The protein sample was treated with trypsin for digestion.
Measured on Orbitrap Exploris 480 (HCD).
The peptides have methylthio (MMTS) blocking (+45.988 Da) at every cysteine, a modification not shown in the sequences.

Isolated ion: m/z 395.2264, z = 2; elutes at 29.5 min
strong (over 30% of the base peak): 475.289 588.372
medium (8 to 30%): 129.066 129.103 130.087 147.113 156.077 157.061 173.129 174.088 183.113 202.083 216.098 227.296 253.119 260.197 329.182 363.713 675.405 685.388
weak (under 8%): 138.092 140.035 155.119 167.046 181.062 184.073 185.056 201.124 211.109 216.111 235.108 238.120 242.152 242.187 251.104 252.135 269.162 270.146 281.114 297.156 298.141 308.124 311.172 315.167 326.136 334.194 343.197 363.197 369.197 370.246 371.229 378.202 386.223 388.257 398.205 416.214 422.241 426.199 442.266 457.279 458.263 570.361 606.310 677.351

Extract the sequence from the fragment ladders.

The 2+ precursor at m/z 395.2264 corresponds to a neutral mass of 788.438 Da.

The y series goes from the C-terminus, and its starting value is water plus a proton (19.018):
y1 147.113: +128.095 = K
y2 260.197: +113.084 = L/I
y3 388.257: +128.060 = Q
y4 475.289: +87.032 = S
y5 588.372: +113.083 = L/I
y6 675.405: +87.033 = S
Spacing between the final y ion and MH+: 114.04 = N

b ladder, starting at 1.007 for a proton, read from the N-terminus:
b2 202.083: +201.076 = possibly N + S (order not shown)
b3 315.167: +113.084 = L/I

Matched to NSISQIK, 788.439 Da calc. The masses do not tell L from I, so that choice is not read from the ladders.

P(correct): 99%
Peaks accounted for:
m/z 129.103: y1-H2O
m/z 130.087: y1-NH3
m/z 147.113: y1
m/z 173.129: int(SI-CO)
m/z 174.088: a2
m/z 183.113: int(SI-H2O)
m/z 184.073: b2-H2O
m/z 185.056: b2-NH3
m/z 201.124: int(SI)
m/z 202.083: b2
m/z 216.098: int(SQ)
m/z 242.152: int(QI)
m/z 242.187: y2-H2O
m/z 260.197: y2
m/z 297.156: b3-H2O
m/z 298.141: b3-NH3
m/z 311.172: int(ISQ-H2O)
m/z 315.167: b3
m/z 329.182: int(ISQ)
m/z 370.246: y3-H2O
m/z 371.229: y3-NH3
m/z 386.223: precursor-H2O(2+)
m/z 388.257: y3
m/z 416.214: int(SISQ)
m/z 442.266: int(ISQI)
m/z 457.279: y4-H2O
m/z 458.263: y4-NH3
m/z 475.289: y4
m/z 570.361: y5-H2O
m/z 588.372: y5
m/z 675.405: y6